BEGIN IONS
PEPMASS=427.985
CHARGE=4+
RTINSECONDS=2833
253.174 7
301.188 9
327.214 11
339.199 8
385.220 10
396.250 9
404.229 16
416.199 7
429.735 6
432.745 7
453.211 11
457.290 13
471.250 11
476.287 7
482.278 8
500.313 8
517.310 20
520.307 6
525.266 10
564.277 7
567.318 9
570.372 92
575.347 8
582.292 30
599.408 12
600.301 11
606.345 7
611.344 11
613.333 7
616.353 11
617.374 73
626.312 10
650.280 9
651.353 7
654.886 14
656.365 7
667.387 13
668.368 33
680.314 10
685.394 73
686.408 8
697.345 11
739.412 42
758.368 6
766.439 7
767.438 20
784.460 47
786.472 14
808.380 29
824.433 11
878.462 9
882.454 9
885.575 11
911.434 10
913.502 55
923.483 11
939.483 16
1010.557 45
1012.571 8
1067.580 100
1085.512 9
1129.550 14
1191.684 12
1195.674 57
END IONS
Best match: VEGDLKGPEVDIK[+27.9949]GPK
ID confidence: 0.40
Lower-ranked matches: VEGDLKGPEVDLK[+27.9949]GPK (prob. 0.40)
The sequence fits with Ile and with Leu.
Measured neutral mass: 1707.911 Da
Peak identities, taking the likeliest candidate: 301.188 -> y3 | 685.394 -> y6 | 784.460 -> y7 | 913.502 -> y8 | 1010.557 -> y9 | 1067.580 -> y10 | 1195.674 -> y11 | 654.886 -> y12^2+ | 667.387 -> y6-H2O | 668.368 -> y6-NH3 | 767.438 -> y7-NH3

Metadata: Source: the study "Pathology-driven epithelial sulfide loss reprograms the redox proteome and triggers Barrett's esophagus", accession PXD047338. The biological material was derived from Homo sapiens. Conditions of this sample: material: esophageal biopsy. Protease for the digest: trypsin. The instrument used was timsTOF Pro 2.